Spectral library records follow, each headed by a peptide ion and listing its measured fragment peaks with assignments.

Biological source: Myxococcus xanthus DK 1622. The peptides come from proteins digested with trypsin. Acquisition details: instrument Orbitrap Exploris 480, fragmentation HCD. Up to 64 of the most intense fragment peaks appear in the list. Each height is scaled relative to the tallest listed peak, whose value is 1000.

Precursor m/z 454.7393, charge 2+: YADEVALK
251.166; 30 / 251.668; 37 / 260.197; 176 y_2 / 288.202; 47 / 300.157; 31 internal EVA / 301.168; 212 / 307.177; 68 / 310.170; 104 / 316.113; 56 internal ADE / 331.234; 232 y_3 /
344.146; 152 internal DEV / 345.224; 73 / 350.135; 54 b_3 / 358.212; 29 / 358.714; 30 / 397.720; 27 / 399.211; 36 / 403.231; 53 / 404.708; 37 / 411.191; 27 /
415.182; 239 internal ADEV / 430.302; 134 y_4 / 447.250; 30 / 448.234; 30 / 458.305; 49 / 475.263; 38 / 486.215; 93 / 498.271; 44 / 500.265; 26 / 502.273; 41 /
504.284; 62 / 514.267; 30 / 515.262; 34 / 528.266; 34 / 529.348; 82 / 532.291; 30 / 534.298; 32 / 541.333; 31 y_5-H2O / 559.346; 170 y_5 / 566.304; 42 /
566.801; 48 / 585.305; 26 / 591.813; 38 / 592.322; 64 / 596.807; 30 / 597.320; 29 / 599.309; 37 / 601.331; 300 / 619.330; 38 / 623.812; 35 /
624.311; 99 / 632.325; 123 / 661.343; 108 / 665.343; 45 / 666.314; 82 / 674.220; 28 / 674.372; 923 y_6 / 700.400; 260 / 727.405; 32 y_7-H2O / 729.365; 46 /
733.390; 87 / 745.409; 1000 y_7 / 779.438; 30 / 794.424; 47
Estimated confidence: confident, 99%

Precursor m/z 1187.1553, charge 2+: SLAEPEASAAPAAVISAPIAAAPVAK
272.161; 46 b_3 / 298.139; 165 internal AEP / 367.161; 29 / 385.172; 60 internal PEAS / 401.204; 61 b_4 / 409.172; 28 / 414.271; 184 y_4 / 415.218; 84 / 438.198; 53 / 456.208; 53 internal PEASA /
485.307; 58 y_5 / 499.253; 25 / 509.233; 43 / 527.245; 166 internal PEASAA / 541.262; 34 / 556.346; 31 y_6 / 567.245; 29 / 585.257; 29 / 612.299; 41 / 627.387; 41 y_7 /
638.285; 40 / 656.300; 55 / 680.325; 50 b_7-H2O / 698.339; 96 b_7 / 727.328; 51 / 728.360; 29 / 755.291; 26 / 772.312; 45 / 773.319; 86 / 785.371; 63 b_8 /
798.388; 32 / 837.524; 240 y_9 / 838.386; 44 b_9-H2O / 839.400; 26 / 856.401; 108 b_9 / 899.443; 25 a_10 / 908.554; 78 y_10 / 909.415; 106 / 910.444; 52 / 927.437; 230 b_10 /
962.556; 28 / 978.531; 28 y_22-NH3^2+ / 987.057; 187 y_22^2+ / 987.557; 262 y_22^2+ M+1 / 995.587; 154 y_11 / 1002.435; 109 / 1033.601; 67 / 1054.493; 48 / 1108.675; 183 y_12 / 1166.540; 25 /
1179.073; 27 / 1207.740; 100 y_13 / 1265.647; 32 b_14 / 1278.779; 68 y_14 / 1349.820; 46 y_15 / 1446.869; 1000 y_16 / 1517.908; 241 y_17 / 1519.891; 47 / 1537.785; 33 / 1588.935; 114 y_18 /
1675.994; 100 y_19 / 1676.980; 137 / 1747.022; 35 y_20 / 1973.093; 70 y_22
Estimated confidence: confident, 99%